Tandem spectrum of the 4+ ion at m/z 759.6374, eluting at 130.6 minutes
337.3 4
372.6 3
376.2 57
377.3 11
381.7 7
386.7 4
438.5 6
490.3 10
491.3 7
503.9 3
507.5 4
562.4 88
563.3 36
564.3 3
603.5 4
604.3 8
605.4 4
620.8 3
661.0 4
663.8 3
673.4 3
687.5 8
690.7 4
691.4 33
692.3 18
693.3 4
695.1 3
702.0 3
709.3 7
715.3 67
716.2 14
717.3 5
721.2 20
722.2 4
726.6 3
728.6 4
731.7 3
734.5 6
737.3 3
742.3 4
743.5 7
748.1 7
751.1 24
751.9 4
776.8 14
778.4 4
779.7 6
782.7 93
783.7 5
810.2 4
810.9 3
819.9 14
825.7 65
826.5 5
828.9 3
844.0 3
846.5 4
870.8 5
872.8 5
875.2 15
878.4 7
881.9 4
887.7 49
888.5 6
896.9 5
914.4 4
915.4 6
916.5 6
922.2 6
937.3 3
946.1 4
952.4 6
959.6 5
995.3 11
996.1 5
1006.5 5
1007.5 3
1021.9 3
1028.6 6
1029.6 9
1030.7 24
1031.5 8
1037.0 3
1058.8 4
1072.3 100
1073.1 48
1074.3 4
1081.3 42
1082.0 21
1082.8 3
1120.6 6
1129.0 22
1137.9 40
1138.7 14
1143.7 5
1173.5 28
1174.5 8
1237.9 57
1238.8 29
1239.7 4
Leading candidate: VDTVNHLADELINSGHSDAATIAEWK(+229.16), 0.90
Chemical formula: C129[13C]4H208N35[15N]O45
Calculated monoisotopic mass: 3034.5199 Da
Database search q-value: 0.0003
Precursor neutral mass: 3034.520 Da
Stretches of unproven order: V1-L11, I12-A19
Identified fragments:
376.2 y1
377.3 y1 iso1
562.4 y2
563.3 y2 iso1
604.3 b11++
691.4 y3
692.3 y3 iso1
721.2 b21+++
782.7 b23+++
825.7 b24+++
887.7 b25+++
995.3 b19++
1029.6 y7-H2O
1030.7 b20++
1081.3 b21++
1137.9 b22++
1173.5 b23++
1237.9 b24++

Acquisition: Sample from Homo sapiens. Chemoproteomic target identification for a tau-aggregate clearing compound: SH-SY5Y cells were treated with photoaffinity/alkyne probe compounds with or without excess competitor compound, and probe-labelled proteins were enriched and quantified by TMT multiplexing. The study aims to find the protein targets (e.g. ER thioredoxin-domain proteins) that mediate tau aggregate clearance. Conditions of this sample: strain: SH-SY5Y; material: cell lysate; extract: streptavidin enrichment of probe-labelled proteins. Digestion enzyme: trypsin. Tandem mass spectra were obtained on Orbitrap Fusion Lumos by means of CID fragmentation. The fragment scans are low resolution (about ±0.5 m/z).